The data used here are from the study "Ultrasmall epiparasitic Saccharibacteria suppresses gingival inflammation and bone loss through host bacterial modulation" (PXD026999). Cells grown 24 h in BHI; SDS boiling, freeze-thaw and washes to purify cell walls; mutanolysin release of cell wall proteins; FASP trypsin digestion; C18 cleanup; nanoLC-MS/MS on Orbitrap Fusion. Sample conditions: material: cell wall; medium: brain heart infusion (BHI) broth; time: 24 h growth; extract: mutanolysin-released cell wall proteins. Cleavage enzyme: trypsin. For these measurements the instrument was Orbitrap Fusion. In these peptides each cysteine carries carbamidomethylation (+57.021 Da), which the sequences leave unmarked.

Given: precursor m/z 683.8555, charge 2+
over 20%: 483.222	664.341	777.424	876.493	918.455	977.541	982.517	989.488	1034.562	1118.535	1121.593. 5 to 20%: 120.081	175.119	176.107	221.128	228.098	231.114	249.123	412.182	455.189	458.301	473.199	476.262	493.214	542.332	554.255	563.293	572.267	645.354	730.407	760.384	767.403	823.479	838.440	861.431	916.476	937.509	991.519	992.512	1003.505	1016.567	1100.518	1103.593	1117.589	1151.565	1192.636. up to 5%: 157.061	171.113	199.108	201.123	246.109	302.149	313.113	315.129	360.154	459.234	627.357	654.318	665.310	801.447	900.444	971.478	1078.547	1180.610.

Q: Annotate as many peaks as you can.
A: 120.081 imm(F), 157.061 b2-H2O, 175.119 y1, 201.123 internal-TV, 228.098 b3-H2O, 246.109 b3, 302.149 internal-PGF, 315.129 b4-H2O, 459.234 y4-NH3, 473.199 b6-H2O, 476.262 y4, 563.293 y5, 572.267 b7-H2O, 664.341 y6, 777.424 y7, 876.493 y8, 977.541 y9, 1034.562 y10, 1103.593 y11-H2O, 1121.593 y11, 1192.636 y12

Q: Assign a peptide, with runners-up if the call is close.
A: SSASGTVITSPGFR (prob. 0.99)

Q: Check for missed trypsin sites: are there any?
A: It has none.